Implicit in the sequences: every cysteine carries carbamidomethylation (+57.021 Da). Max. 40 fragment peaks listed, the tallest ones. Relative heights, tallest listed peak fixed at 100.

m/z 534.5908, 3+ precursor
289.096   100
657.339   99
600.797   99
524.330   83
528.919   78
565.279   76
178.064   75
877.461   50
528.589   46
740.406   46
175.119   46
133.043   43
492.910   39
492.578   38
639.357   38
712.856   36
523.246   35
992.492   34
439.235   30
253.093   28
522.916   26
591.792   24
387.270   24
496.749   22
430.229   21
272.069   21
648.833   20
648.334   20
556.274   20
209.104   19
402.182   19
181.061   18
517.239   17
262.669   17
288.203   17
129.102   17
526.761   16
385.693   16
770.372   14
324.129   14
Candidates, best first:
* CQIAHDHTDHVIR, confident
Modifications: only the fixed ones | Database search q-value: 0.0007 | Neutral mass: 1600.751 Da | Order taken from the database: C1-Q2
Annotation: 175.119 y1+, 288.203 y2+, 387.270 y3+, 524.330 y4+, 262.669 y4++, 639.357 y5+, 740.406 y6+, 877.461 y7+, 439.235 y7++, 992.492 y8+, 496.749 y8++, 565.279 y9++, 600.797 y10++, 657.339 y11++, 289.096 b2+, 402.182 b3+, 430.229 y7-H2O++, 556.274 y9-H2O++, 591.792 y10-H2O++, 648.334 y11-H2O++, 712.856 y12-NH3++, 272.069 b2-NH3+, 133.043 a1+, 528.589 prec-H2O+++, 528.919 prec-NH3+++, 209.104 internal-AH, 253.093 internal-HD, 324.129 internal-AHD, 648.833 y11-H2O++ 13C

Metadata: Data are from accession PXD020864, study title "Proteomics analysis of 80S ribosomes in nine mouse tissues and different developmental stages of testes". Sample organism: Mus musculus. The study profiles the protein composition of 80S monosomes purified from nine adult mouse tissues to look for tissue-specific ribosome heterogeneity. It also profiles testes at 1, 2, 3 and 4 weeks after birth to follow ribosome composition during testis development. Sample details: material: kidney; time: adult; extract: 80S ribosome (monosome) proteins. Enzyme: trypsin. Precursors were fragmented using HCD; instrument: Orbitrap Fusion Lumos.